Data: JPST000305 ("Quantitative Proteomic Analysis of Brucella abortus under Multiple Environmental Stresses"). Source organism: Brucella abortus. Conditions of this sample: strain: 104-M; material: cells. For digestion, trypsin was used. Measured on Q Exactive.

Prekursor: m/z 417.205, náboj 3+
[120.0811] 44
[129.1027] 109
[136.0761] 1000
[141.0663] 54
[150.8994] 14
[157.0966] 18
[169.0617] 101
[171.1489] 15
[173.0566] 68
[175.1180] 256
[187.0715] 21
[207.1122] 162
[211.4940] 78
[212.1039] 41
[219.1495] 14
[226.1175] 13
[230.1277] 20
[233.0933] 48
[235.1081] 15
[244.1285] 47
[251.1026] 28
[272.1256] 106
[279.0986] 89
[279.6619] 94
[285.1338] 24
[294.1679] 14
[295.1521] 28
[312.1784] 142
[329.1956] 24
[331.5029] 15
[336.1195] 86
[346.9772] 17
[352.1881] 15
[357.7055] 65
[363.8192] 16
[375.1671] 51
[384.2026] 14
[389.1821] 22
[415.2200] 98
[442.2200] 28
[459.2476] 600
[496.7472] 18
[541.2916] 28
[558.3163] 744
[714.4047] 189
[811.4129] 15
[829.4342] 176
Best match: EGAYDGVVFHR 99%
Elemental formula: C56H80N16O17 | Backbone bonds with an ion: 9 of 10 | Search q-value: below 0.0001 | Protein: Peptidyl-prolyl cis-trans isomerase (BruAb1_1099, Q57D44) | Species: Brucella abortus | Observed mass: 1248.593 Da
Peak labels: 120.08 [F immonium] | 129.10 [int. GV-CO] | 136.08 [Y immonium] | 157.10 [int. GV] | 169.06 [b2-H2O] | 173.06 [int. DG] | 175.12 [y1] | 187.07 [b2] | 207.11 [int. AY-CO] | 230.13 [y3^2] | 235.11 [int. AY] | 251.10 [int. YD-CO] | 272.13 [int. DGV] | 279.10 [int. YD] | 279.66 [y4^2] | 285.13 [int. FH] | 294.17 [y2-H2O] | 295.15 [y2-NH3] | 312.18 [y2] | 329.20 [y5^2] | 331.50 [y8^3] | 336.12 [int. YDG] | 357.71 [y6^2] | 384.20 [int. VFH] | 415.22 [y7^2] | 442.22 [y3-NH3] | 459.25 [y3] | 496.75 [y8^2] | 541.29 [y4-NH3] | 558.32 [y4] | 714.40 [y6] | 829.43 [y7]